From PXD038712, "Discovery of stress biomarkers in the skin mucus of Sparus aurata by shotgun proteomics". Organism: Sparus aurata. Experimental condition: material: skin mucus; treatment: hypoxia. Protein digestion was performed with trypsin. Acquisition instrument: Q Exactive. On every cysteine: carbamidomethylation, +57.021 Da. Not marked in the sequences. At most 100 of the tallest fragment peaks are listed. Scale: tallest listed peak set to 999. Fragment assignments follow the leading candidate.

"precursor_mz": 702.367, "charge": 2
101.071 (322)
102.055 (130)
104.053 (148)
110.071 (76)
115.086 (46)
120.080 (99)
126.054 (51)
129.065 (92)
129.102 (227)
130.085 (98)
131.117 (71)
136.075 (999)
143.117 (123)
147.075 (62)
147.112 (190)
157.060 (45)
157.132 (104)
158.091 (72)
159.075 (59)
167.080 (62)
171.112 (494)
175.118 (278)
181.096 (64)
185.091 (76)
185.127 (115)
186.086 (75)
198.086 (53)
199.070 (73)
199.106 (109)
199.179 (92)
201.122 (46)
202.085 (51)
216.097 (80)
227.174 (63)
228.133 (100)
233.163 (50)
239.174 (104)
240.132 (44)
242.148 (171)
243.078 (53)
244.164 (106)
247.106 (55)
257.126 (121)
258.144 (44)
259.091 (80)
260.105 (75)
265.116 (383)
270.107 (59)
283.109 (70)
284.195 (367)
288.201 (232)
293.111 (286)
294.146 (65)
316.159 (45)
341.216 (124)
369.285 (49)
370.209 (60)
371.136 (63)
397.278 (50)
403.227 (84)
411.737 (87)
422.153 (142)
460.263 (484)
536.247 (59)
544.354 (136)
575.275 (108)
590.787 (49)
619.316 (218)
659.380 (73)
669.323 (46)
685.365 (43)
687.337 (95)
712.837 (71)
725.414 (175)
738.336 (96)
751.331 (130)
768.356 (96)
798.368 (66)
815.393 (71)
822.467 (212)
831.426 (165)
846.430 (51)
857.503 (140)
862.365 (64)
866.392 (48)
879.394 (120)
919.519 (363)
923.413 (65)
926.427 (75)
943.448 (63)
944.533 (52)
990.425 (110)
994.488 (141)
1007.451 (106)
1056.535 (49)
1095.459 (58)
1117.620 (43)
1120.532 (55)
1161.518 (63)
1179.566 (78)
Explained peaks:
101.071,Q immonium
104.053,M immonium
129.102,y1-H2O
130.085,y1-NH3
143.117,a2
147.112,y1
171.112,b2
284.195,b3
294.146,y2
369.285,a4
397.278,b4
536.247,y4
687.337,y6-CH4SO
751.331,y6
815.393,y7-CH4SO
862.365,y7-NH3
879.394,y7
943.448,y8-CH4SO
990.425,y8-NH3
1007.451,y8
1056.535,y9-CH4SO
1120.532,y9
Peptide call: VALLQQSQNQM(ox)K
Confidence in the match: very high
Other possibilities: none
Molecular formula: C58H102N18O20S
Cleavages seen: 8 of 11
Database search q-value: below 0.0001
From protein: Moesin a (MSN, A0A671WQX7)
Taxon: Sparus aurata
Observed mass: 1402.719 Da
Order not fixed by the main ion series: V1-A2, S7-Q8, N9-Q10